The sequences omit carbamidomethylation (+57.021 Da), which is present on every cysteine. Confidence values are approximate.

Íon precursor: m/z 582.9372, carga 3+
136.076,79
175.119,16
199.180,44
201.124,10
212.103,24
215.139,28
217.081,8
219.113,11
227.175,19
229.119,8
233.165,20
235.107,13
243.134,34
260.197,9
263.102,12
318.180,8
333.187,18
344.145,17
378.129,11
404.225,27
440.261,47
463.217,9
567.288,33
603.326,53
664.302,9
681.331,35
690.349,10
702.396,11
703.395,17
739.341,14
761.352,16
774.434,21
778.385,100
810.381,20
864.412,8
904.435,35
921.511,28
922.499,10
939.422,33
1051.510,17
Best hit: LDDFVSEYPNYASAR [confident, 99%]
Mods: none
Elemental formula: C78H111N19O27
Intensity explained: 41%
Precursor neutral mass: 1745.790 Da
Residues whose order the peaks leave open: L1-D2, F4-Y8, S13-A14
Assigned peaks:
m/z 175.119: y1
m/z 333.187: y3
m/z 404.225: y4
m/z 567.288: y5
m/z 681.331: y6
m/z 778.385: y7
m/z 229.119: b2
m/z 344.145: b3
m/z 664.302: y6-NH3
m/z 761.352: y7-NH3
m/z 201.124: a2
m/z 378.129: internal DDF
m/z 463.217: internal FVSE
m/z 136.076: immonium Y

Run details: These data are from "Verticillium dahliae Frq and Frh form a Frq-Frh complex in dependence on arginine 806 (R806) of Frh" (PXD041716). Organism(s): Verticillium dahliae JR2. The sample: strain: JR2; material: mycelium; medium: simulated xylem medium; time: 2 days; extract: GFP pull-down eluate. Proteins were cut into peptides with trypsin. The instrument in this experiment was Q Exactive HF. Fragment peaks have been charge-reduced to 1+ wherever their charge could be determined.